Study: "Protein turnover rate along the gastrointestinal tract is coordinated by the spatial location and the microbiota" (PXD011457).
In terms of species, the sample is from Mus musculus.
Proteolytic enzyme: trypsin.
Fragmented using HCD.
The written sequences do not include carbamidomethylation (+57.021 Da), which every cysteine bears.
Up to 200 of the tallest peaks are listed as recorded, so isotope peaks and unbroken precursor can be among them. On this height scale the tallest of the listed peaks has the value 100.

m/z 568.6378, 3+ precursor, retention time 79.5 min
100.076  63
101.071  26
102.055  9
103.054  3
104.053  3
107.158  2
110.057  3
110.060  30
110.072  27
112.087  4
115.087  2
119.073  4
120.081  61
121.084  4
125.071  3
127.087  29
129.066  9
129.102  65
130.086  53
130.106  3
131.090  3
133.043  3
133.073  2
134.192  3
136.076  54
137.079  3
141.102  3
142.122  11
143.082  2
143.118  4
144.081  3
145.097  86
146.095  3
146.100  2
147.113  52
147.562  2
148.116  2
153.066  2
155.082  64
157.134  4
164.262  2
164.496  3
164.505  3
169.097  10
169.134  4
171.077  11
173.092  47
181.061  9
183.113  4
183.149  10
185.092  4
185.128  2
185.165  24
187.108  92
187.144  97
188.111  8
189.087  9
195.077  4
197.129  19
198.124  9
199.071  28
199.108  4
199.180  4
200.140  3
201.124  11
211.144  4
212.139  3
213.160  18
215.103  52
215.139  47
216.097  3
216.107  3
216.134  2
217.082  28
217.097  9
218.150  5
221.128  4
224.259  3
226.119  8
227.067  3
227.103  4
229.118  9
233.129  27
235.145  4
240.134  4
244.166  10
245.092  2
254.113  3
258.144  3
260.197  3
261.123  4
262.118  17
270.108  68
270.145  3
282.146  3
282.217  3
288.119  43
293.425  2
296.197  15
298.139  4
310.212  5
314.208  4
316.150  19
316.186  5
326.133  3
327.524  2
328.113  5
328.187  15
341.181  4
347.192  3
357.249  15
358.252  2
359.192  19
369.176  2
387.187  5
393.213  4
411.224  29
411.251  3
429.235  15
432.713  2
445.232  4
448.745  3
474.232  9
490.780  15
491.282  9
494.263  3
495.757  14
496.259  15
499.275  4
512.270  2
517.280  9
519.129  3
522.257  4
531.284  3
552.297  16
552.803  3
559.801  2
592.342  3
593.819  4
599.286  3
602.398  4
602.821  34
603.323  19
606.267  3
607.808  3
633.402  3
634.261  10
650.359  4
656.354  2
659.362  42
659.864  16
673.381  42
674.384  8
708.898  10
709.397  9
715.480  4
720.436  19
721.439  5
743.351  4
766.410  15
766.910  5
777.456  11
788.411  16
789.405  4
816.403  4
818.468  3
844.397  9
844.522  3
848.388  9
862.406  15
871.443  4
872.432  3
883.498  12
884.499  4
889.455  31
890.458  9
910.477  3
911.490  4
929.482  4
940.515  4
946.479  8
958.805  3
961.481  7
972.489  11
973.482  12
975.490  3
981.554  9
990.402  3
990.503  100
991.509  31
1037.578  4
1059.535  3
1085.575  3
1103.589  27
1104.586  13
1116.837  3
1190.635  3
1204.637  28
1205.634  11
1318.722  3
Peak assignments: y8 990.503, a2 145.097, b3-H2O 270.108, y1-H2O 129.102, b2-H2O 155.082, y1-NH3 130.086, y1 147.113, b2 173.092, b3 288.119, y5 673.381, y11++ 659.362, y10++ 602.821, y8 13C 991.509, y7 889.455, y10 1204.637, y9 1103.589, a4 359.192, int. TDV 316.150, y10++ 13C 603.323, y6 788.411, y9++ 552.297, y11++ 13C 659.864, y8++ 13C 496.259, int. TDVL 429.235, int. DVL 328.187, y3 357.249, int. VLT-H2O 296.197, y13++ 766.410, y8++ 495.757, y9 13C 1104.586, y8-NH3 973.482, y10 13C 1205.634, y8-H2O 972.489, y12++ 708.898, y12++ 13C 709.397, int. TTDR 474.232, y4 517.280, y7 13C 890.458, y5 13C 674.384, b4 387.187, y13++ 13C 766.910, int. TIT 316.186, y11-H2O++ 650.359, int. VLT 314.208, imm. R-NH3 112.087, int. TDV-H2O 298.139, y7-H2O 871.443, y10-H2O++ 593.819, y7++ 445.232, y7-NH3 872.432, y1-H2O 13C 130.106, y9++ 13C 552.803, imm. C(cam) 133.043, y2 260.197, y9-H2O 1085.575, y1-NH3 13C 131.090, a2 13C 146.100, b4-H2O 369.176, y3 13C 358.252, y5-NH3 656.354, y1 13C 148.116
Best hit: ATDVLTITTDRCPLK
Est. probability: 0.99
PTMs: only the fixed ones
Chemical formula: C72H126N20O25S
Cleavages seen: 13 of 14
Protein: Small ribosomal subunit protein mS35 (Mrps35, Q8BJZ4)
Location: 198-212
Species: Mus musculus
Precursor neutral mass: 1702.892 Da
Order not fixed by the main ion series: A1-T2